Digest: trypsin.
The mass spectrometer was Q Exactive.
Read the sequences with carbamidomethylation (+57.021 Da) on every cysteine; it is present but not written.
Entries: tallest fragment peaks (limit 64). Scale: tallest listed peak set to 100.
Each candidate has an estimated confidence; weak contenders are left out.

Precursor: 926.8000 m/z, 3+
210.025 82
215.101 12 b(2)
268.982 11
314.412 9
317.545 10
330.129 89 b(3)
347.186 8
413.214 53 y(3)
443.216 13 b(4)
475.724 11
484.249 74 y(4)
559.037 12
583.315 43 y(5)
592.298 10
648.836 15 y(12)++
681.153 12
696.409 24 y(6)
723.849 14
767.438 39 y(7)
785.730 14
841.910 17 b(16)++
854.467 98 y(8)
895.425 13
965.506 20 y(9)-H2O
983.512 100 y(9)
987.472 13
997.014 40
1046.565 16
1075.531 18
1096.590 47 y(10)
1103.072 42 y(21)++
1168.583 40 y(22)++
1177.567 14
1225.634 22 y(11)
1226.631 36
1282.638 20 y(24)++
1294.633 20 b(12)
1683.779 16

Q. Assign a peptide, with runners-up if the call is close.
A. VDDLMNVSGHLLSTAEIESALVAHEK, 99%

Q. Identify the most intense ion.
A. Ion y(9) is the peak at m/z 983.512: the last 9 residues (ESALVAHEK), charge 1+.

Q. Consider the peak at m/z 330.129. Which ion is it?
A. m/z 330.129 = b(3); the first 3 residues (VDD), charge 1+.